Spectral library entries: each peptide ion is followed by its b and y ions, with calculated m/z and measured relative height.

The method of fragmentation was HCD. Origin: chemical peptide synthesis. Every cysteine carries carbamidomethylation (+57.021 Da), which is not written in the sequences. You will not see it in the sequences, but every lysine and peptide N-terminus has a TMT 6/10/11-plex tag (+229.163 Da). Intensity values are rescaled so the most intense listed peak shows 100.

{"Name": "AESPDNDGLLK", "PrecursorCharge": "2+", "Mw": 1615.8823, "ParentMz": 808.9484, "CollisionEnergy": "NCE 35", "moz": [301.207, 376.276, 430.250, 489.360, 517.282, 550.811, 602.444, 614.335, 659.465, 729.362, 774.492, 843.405, 888.535, 958.432, 1003.562, 1015.453, 1100.615, 1128.537, 1187.647, 1241.621, 1316.690], "i": [53, 100, 91, 42, 57, 2, 8, 1, 79, 41, 8, 7, 23, 37, 3, 13, 23, 14, 10, 8, 4], "label": ["b1", "y1", "b2", "y2", "b3", "y8++", "y3", "b4", "y4", "b5", "y5", "b6", "y6", "b7", "y7", "b8", "y8", "b9", "y9", "b10", "y10"]}

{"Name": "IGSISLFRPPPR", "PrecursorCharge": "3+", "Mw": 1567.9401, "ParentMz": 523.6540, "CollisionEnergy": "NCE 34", "moz": [175.119, 233.642, 272.172, 311.693, 343.254, 369.224, 385.227, 400.276, 441.769, 466.277, 485.285, 487.308, 541.827, 552.342, 585.343, 600.392, 600.869, 613.854, 649.395, 687.424, 697.922, 769.447, 800.508, 947.576], "i": [20, 15, 4, 3, 10, 9, 2, 2, 3, 100, 2, 25, 2, 74, 3, 20, 5, 34, 2, 34, 21, 1, 20, 6], "label": ["y1", "y4++", "y2", "y5++", "b1", "y3", "y6++", "b2", "y7++", "y4", "y8++", "b3", "y9++", "b8++", "y10++", "b4", "b9++", "y11++", "b10++", "b5", "b11++", "y6", "b6", "b7"]}

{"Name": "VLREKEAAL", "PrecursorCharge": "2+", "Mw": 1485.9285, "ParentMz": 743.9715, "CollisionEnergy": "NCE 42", "moz": [132.102, 329.239, 442.323, 523.314, 542.866, 579.856, 598.424, 607.387, 642.906, 678.424, 727.466, 760.477, 889.519, 1045.620, 1158.704], "i": [6, 100, 46, 10, 15, 9, 32, 94, 41, 32, 40, 33, 24, 9, 17], "label": ["y1", "b1", "b2", "y7++", "b5++", "y8++", "b3", "b6++", "b7++", "b8++", "b4", "y5", "y6", "y7", "y8"]}

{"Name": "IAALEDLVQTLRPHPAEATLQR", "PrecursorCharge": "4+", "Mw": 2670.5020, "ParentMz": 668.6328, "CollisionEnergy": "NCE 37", "moz": [175.119, 303.178, 343.254, 414.291, 416.262, 443.243, 485.328, 517.309, 539.966, 560.299, 572.988, 588.346, 598.413, 610.683, 638.349, 694.891, 695.395, 717.389, 727.455, 745.415, 776.967, 788.426, 809.445, 825.493, 842.482, 858.979, 885.479, 894.022, 915.521, 955.566, 973.034, 1037.556, 1054.635, 1119.591, 1129.616], "i": [12, 3, 10, 10, 3, 17, 42, 5, 3, 2, 3, 15, 39, 2, 5, 10, 10, 25, 12, 39, 8, 20, 92, 3, 100, 46, 19, 37, 10, 24, 12, 7, 5, 10, 2], "label": ["y1", "y2", "b1", "b2", "y3", "y8++", "b3", "y4", "y14+++", "y10++", "y15+++", "y5", "b4", "y16+++", "y11++", "y12++", "b17+++", "y6", "b5", "y13++", "b12++", "y7", "y14++", "b13++", "b6", "y15++", "y8", "b14++", "y16++", "b7", "y17++", "y18++", "b8", "y10", "y20++"]}

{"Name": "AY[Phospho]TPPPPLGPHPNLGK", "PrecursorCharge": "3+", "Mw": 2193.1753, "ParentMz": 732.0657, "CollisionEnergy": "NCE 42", "moz": [301.207, 376.276, 379.242, 433.297, 447.772, 524.809, 544.237, 546.381, 581.351, 629.877, 645.285, 660.424, 678.404, 719.360, 726.930, 742.337, 757.477, 775.456, 839.390, 894.536, 936.443, 991.589, 1048.610, 1146.580, 1161.694, 1203.601, 1258.747, 1355.800, 1452.852], "i": [19, 19, 3, 34, 3, 4, 26, 20, 2, 7, 100, 16, 17, 2, 8, 12, 89, 5, 5, 4, 1, 4, 6, 3, 2, 4, 5, 5, 2], "label": ["b1", "y1", "y5++", "y2", "y6++", "y8++", "b2", "y3", "y9++", "y10++", "b3", "y4", "y11++", "b11++", "y12++", "b4", "y5", "y13++", "b5", "y6", "b6", "y7", "y8", "b8", "y9", "b9", "y10", "y11", "y12"]}

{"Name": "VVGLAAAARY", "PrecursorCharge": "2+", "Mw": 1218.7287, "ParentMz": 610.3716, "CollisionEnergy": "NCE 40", "moz": [182.081, 329.239, 338.182, 428.307, 485.328, 519.835, 551.294, 598.413, 622.331, 669.450, 735.415, 740.487, 792.436, 811.524, 882.561, 891.505], "i": [6, 100, 7, 30, 46, 19, 9, 56, 13, 82, 9, 55, 44, 26, 16, 60], "label": ["y1", "b1", "y2", "b2", "b3", "b9++", "y5", "b4", "y6", "b5", "y7", "b6", "y8", "b7", "b8", "y9"]}

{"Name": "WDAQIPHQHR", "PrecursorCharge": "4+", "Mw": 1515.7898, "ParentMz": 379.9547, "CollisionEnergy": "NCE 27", "moz": [175.119, 225.454, 289.151, 312.178, 337.678, 394.220, 416.250, 440.236, 458.249, 493.768, 531.276, 577.295, 602.314, 603.317, 674.348, 730.372], "i": [12, 2, 41, 8, 100, 14, 6, 24, 2, 2, 72, 15, 16, 5, 28, 14], "label": ["y1", "y5+++", "y4++", "y2", "y5++", "y6++", "b1", "y3", "y7++", "y8++", "b2", "y4", "b3", "b8++", "y5", "b4"]}